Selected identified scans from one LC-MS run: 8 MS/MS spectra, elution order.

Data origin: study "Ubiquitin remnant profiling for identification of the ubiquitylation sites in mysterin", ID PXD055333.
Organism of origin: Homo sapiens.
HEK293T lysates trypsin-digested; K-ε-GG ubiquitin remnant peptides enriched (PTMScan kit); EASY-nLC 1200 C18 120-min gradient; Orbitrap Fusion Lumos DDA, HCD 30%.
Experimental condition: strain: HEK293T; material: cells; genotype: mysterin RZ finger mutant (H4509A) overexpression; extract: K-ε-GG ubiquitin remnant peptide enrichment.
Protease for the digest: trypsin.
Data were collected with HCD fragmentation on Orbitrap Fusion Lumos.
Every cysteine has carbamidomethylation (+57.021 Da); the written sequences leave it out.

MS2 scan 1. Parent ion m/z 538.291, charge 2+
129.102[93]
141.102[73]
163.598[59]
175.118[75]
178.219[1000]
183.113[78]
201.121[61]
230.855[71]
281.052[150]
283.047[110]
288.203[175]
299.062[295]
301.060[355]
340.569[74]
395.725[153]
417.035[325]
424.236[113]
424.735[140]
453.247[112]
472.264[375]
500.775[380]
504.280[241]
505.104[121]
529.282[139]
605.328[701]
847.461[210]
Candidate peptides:
  EVK(gg)TSELR, 0.99
Elemental formula: C44H78N14O17; Calculated mass: 1074.5669 Da; Explained intensity: 32%
Fragment annotation:
* 175.118 = y1+
* 201.121 = a2+
* 288.203 = y2+
* 424.236 = y6++
* 453.247 = b3-H2O+
* 504.280 = y4+
* 529.282 = precursor-H2O++
* 605.328 = y5+
* 847.461 = y6+

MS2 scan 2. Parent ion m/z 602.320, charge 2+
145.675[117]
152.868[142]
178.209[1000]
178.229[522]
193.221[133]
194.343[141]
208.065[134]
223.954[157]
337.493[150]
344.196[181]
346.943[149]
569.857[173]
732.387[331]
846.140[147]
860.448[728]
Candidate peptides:
  TK(gg)QEVEISR, 0.90
Elemental formula: C49H86N16O19; Calculated mass: 1202.6255 Da; Explained intensity: 29%
Fragment annotation:
* 344.196 = b2+
* 732.387 = y6+
* 860.448 = y7+

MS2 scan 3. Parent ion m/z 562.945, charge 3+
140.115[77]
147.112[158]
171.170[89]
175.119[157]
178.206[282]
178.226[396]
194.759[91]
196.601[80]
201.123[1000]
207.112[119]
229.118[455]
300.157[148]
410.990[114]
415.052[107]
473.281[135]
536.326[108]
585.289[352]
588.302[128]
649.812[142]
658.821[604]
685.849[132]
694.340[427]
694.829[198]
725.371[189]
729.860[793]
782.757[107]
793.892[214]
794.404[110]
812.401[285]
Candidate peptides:
  DLAAFDK(gg)SHDQAVR, 0.99
Elemental formula: C71H111N23O25; Calculated mass: 1685.8121 Da; Explained intensity: 65%
Fragment annotation:
* 175.119 = y1+
* 201.123 = a2+
* 229.118 = b2+
* 300.157 = b3+
* 473.281 = y4+
* 585.289 = y9++
* 649.812 = y10-H2O++
* 658.821 = y10++
* 694.340 = y11++
* 725.371 = y6+
* 729.860 = y12++
* 812.401 = y7+

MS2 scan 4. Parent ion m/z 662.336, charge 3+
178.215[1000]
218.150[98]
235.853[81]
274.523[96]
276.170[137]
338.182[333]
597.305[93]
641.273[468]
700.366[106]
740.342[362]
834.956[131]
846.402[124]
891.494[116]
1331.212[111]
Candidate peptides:
  FKQEGVLNSK(gg)VGMDYR, 0.85
Elemental formula: C86H137N25O27S; Calculated mass: 1983.9836 Da; Explained intensity: 44%
Fragment annotation:
* 276.170 = b2+
* 338.182 = y2+
* 641.273 = y5+
* 740.342 = y6+
* 846.402 = y14-H2O++

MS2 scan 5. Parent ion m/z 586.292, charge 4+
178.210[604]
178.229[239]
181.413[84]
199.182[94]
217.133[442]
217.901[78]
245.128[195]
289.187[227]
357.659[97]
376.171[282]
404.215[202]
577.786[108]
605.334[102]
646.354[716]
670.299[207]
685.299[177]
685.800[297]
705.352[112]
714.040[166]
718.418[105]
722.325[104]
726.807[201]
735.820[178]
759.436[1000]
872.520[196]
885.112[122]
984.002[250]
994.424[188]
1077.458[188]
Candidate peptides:
  MPFPVNHGASSEDTLLK(gg)DAAK, 0.90
Elemental formula: C101H160N28O34S; Calculated mass: 2341.1372 Da; Explained intensity: 60%
Fragment annotation:
* 217.133 = int(PF-CO)
* 245.128 = int(PF)
* 289.187 = y3+
* 376.171 = b3+
* 404.215 = y4+
* 646.354 = y5+
* 685.299 = b13++
* 705.352 = y19+++
* 726.807 = b14-H2O++
* 735.820 = b14++
* 759.436 = y6+
* 872.520 = y7+
* 984.002 = y18++

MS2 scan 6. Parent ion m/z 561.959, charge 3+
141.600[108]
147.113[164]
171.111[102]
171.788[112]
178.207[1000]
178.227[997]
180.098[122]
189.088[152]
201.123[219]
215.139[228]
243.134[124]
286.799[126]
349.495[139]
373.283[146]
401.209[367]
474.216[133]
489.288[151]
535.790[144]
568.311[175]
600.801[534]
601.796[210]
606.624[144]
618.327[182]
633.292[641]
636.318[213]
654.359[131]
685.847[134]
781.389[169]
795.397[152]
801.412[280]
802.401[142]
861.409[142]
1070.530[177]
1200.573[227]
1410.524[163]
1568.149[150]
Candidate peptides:
  IEGLAPK(gg)LDPEEMK, 0.90
Elemental formula: C73H122N18O25S; Calculated mass: 1682.8549 Da; Explained intensity: 26%
Fragment annotation:
* 147.113 = y1+
* 215.139 = a2+
* 243.134 = b2+
* 568.311 = int(PK(gg)LD)
* 600.801 = y9++
* 633.292 = y5+
* 636.318 = y10++
* 861.409 = y7+

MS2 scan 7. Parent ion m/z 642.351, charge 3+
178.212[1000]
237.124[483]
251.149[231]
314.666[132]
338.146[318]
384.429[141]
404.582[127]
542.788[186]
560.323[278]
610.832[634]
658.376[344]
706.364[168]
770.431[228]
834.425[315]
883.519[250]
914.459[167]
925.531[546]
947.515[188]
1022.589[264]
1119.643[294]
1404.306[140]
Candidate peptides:
  TYLDK(gg)APPPGLPAETIK, 0.90
Elemental formula: C88H141N21O27; Calculated mass: 1924.0306 Da; Explained intensity: 34%
Fragment annotation:
* 237.124 = a2+
* 560.323 = y11++
* 658.376 = y6+
* 925.531 = y9+
* 1022.589 = y10+
* 1119.643 = y11+

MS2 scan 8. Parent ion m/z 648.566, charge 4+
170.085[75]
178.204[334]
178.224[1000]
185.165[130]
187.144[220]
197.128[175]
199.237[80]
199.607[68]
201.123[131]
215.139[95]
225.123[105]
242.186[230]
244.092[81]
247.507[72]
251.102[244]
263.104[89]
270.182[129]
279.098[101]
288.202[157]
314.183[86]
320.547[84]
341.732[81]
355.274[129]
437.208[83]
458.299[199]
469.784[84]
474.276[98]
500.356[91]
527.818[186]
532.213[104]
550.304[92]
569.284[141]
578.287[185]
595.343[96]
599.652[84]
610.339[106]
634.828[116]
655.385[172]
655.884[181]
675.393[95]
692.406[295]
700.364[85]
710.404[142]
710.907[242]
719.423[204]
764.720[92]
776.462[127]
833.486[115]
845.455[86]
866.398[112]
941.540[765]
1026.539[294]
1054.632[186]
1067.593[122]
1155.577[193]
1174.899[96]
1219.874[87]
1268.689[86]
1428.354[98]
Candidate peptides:
  IDDFK(gg)AEDFQIEGYNPHPTIK, 0.90
Elemental formula: C117H171N29O38; Calculated mass: 2590.2340 Da; Explained intensity: 20%
Fragment annotation:
* 201.123 = a2+
* 242.186 = y2-H2O+
* 458.299 = y4+
* 569.284 = y10-H2O++
* 578.287 = y10++
* 634.828 = y11++
* 675.393 = y6-NH3+
* 692.406 = y6+
* 1026.539 = y9+
* 1155.577 = y10+